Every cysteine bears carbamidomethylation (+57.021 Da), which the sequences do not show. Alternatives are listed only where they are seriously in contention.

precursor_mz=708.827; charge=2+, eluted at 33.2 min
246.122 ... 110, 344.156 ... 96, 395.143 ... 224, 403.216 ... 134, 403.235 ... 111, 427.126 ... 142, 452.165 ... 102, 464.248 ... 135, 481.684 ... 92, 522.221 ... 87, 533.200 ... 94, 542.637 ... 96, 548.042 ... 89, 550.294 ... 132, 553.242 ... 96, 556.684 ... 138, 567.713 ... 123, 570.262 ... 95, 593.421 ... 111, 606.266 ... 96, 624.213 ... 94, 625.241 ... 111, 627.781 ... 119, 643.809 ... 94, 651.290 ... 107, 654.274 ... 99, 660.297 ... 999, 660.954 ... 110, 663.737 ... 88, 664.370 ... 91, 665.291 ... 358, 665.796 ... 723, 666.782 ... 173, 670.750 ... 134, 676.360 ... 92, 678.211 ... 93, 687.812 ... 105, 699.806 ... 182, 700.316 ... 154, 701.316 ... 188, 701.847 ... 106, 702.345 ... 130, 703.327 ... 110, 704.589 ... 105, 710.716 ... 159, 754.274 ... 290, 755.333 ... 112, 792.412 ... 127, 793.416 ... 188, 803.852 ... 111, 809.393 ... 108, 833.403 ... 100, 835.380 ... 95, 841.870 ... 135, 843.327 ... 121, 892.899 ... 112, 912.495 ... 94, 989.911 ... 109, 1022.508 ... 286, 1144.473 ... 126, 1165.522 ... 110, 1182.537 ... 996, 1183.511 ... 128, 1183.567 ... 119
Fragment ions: y3 +EVR = 403.235, y4 +F = 550.294, y6 +EI = 792.412, y8 +ET = 1022.508, y9 +C = 1182.537, y10++ +H = 660.297, b3 +PHC = 395.143, b5 +ET = 625.241, b6 +E = 754.274, y9-NH3 = 1165.522, y10-H2O++ = 651.290, prec-NH3++ = 700.316
Likeliest peptide: PHCETEIFEVR
ID confidence: confident
Not ruled out: none
Chemical formula: C61H93N17O20S
Bond coverage: 7 of 10
Measured neutral mass: 1415.639 Da
Stretches of unproven order: E4-T5, E9-R11

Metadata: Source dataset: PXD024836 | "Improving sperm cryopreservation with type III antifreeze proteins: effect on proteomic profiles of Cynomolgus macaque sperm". Conditions of this sample: organism: Macaca fascicularis; material: sperm. Proteolysis: trypsin. Instrument used: timsTOF Pro.